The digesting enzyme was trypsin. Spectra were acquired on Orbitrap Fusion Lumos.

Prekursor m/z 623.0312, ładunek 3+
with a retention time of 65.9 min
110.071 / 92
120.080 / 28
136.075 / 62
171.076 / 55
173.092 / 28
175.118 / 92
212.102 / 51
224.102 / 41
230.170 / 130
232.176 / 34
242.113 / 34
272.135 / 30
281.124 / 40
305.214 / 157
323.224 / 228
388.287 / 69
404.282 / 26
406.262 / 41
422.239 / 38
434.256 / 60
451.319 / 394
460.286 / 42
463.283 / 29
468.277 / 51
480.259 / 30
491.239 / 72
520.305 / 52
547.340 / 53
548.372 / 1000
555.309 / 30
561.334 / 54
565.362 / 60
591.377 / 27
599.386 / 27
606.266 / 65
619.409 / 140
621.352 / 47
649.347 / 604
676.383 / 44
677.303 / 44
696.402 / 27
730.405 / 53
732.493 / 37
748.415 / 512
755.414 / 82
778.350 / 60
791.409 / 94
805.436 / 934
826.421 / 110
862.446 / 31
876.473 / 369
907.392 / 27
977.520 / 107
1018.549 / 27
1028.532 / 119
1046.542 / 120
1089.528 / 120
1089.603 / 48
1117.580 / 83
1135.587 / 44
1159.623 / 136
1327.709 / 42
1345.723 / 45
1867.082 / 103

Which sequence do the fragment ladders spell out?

Charge 3+ and m/z 623.0312 put the neutral mass of the precursor at 1866.072 Da.

y fragments, read from the C-terminus, starting with one water and one proton (19.018):
y1 451.319: +432.301 = K(+304.21)
y2 548.372: +97.053 = P
y3 619.409: +71.037 = A
y4 732.493: +113.084 = L/I
The whole peptide (MH+) lies 1134.59 above the last y ion, matching unidentified residues

For the b series, read from the N-terminus and start from a proton (1.007):
b1 406.262: +405.255 = T with the terminal +304.21
b2 463.283: +57.021 = G
b3 520.305: +57.022 = G
b4 649.347: +129.042 = E
b5 748.415: +99.068 = V
b6 805.436: +57.021 = G
b7 876.473: +71.037 = A
b8 977.520: +101.047 = T
b10 1135.587: +158.067 = a gap that may be A + S, or G + T (this step gives no order)

These steps get as far as [TMTpro]-TGGEVGAT[158.067 Da]LAPK[TMTpro], leaving the gaps open. L stands for leucine or isoleucine, which have the same mass.

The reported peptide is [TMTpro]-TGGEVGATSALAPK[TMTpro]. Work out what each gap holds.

158.067 = SA (calculated 158.069)
Whole peptide: calculated 1866.071 Da, measured 1866.072.

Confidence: very high, 99%
Labelled peaks:
173.09 → int. AT
305.21 → cleaved tag
406.26 → b1
451.32 → y1
463.28 → b2
520.31 → b3
548.37 → y2
619.41 → y3
621.35 → a4
649.35 → b4
730.41 → b5-18
732.49 → y4
748.42 → b5
805.44 → b6
876.47 → b7
977.52 → b8
1046.54 → b9-18
1117.58 → b10-18
1135.59 → b10
1867.08 → p